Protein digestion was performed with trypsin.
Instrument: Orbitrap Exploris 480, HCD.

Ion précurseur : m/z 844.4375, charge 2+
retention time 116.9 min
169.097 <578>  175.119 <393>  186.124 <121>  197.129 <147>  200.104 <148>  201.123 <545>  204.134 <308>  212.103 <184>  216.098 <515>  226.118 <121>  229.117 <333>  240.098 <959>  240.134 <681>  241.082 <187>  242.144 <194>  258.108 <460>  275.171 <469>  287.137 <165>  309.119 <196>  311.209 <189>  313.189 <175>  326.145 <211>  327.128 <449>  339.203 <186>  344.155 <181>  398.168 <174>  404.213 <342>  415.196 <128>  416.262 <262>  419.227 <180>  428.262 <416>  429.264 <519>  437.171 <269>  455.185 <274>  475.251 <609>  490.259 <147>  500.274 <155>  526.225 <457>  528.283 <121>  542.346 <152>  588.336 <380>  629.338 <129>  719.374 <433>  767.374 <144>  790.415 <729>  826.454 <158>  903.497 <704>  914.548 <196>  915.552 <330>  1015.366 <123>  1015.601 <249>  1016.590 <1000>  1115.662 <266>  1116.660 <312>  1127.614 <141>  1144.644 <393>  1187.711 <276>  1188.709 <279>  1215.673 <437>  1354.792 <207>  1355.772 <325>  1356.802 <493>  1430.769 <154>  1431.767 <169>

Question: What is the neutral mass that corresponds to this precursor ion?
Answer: 1686.860 Da, calculated as (m/z − 1.00728) × 2.

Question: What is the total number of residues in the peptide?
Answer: The peptide is 16 residues long.

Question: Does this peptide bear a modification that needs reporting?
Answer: Negative.

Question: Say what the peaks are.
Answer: 204.13 y(2)+ | 275.17 y(3)+ | 404.21 y(4)+ | 475.25 y(5)+ | 588.34 y(6)+ | 719.37 y(7)+ | 790.42 y(8)+ | 903.50 y(9)+ | 1016.59 y(10)+ | 1144.64 y(11)+ | 1215.67 y(12)+ | 1430.77 y(14)+ | 258.11 b(2)+ | 186.12 y(2)-H2O+ | 500.27 y(10)-NH3++ | 1127.61 y(11)-NH3+ | 240.10 b(2)-H2O+ | 241.08 b(2)-NH3+ | 327.13 b(3)-H2O+ | 455.19 b(4)-H2O+ | 526.23 b(5)-H2O+ | 767.37 b(7)-H2O+ | 200.10 int. QA | 216.10 int. QS | 287.14 int. SQA | 313.19 int. AQL | 326.15 int. QSQ-H2O | 344.16 int. QSQ | 415.20 int. QSQA | 1431.77 y(14)+ iso1

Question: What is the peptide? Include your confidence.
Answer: EQSQAQLLAMIAEAGK
Probability correct: 99%
Alternative assignments: none close

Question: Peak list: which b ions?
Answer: b2.